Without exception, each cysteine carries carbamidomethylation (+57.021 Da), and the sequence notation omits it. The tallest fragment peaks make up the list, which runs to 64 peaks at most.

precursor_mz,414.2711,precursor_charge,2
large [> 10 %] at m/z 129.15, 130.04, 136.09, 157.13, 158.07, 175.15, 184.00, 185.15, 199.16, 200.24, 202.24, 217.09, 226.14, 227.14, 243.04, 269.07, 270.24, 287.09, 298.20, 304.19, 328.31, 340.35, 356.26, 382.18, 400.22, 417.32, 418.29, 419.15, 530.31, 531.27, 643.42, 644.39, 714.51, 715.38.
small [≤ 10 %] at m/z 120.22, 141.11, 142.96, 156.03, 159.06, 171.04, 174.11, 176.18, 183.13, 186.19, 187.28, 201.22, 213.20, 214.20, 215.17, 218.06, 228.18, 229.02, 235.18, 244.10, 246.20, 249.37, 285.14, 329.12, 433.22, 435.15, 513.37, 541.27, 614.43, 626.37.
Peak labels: 157.13 is a2 | 175.15 is y1 | 185.15 is b2 | 298.20 is b3 | 304.19 is y2 | 400.22 is y3-NH3 | 417.32 is y3 | 418.29 is y3+i | 513.37 is y4-NH3 | 530.31 is y4 | 531.27 is y4+i | 626.37 is y5-NH3 | 643.42 is y5 | 644.39 is y5+i | 714.51 is y6 | 715.38 is y6+i
Leading candidate: IALILER
Confidence: very strong
Lower-ranked matches: none close
Mods: none | Formula: C38H70N10O10 | Calculated mass: 826.5276 Da | Explained intensity: 61% | Bond coverage: 6 of 6 | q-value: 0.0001 | Source protein: NAD dependent epimerase/dehydratase family protein (MSMEG_2941, A0QWH2) | Species: Mycolicibacterium smegmatis | Order not shown by the fragments: none

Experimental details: Source species: Mycolicibacterium smegmatis. Experimental condition: material: whole cells; medium: Middlebrook 7H9; time: mid-exponential phase (OD600 0.8); genotype: wild type. Digestion was done with trypsin. Acquired on Orbitrap Fusion. The fragment scans are low resolution (about ±0.5 m/z).